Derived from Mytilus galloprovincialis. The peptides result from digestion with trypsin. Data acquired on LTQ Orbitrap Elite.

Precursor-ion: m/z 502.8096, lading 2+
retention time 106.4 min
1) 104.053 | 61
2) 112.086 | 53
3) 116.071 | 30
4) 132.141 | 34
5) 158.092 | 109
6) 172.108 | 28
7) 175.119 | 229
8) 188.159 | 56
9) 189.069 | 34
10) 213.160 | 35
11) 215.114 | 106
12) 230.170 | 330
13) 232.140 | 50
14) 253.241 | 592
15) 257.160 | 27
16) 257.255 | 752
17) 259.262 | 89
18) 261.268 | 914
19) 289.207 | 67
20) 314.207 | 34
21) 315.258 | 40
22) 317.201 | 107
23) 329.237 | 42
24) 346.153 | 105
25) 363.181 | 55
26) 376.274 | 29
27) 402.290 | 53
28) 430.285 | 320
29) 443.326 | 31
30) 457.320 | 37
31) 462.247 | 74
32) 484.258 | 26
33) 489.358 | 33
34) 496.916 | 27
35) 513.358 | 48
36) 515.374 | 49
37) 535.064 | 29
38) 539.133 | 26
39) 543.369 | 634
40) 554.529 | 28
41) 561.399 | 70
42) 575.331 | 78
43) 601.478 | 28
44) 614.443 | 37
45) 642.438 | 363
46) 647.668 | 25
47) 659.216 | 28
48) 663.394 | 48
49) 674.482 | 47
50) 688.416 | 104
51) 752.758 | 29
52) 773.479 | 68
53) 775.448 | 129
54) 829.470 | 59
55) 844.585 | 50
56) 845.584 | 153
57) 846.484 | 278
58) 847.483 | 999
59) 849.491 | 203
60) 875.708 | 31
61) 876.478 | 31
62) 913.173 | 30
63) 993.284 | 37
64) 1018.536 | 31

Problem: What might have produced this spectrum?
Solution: (tmt)-SLLVMGR
Posterior probability: 0.99

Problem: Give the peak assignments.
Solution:
104.05 → Imm-M
112.09 → Imm-R-NH3
158.09 → y1-NH3
175.12 → y1
215.11 → y2-NH3
230.17 → whole tag
232.14 → y2
289.21 → a1
317.20 → b1
346.15 → y3-NH3
363.18 → y3
402.29 → a2
430.29 → b2
462.25 → y4
515.37 → a3
543.37 → b3
575.33 → y5
614.44 → a4
642.44 → b4
688.42 → y6
773.48 → b5

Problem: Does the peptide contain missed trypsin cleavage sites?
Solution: The peptide contains none.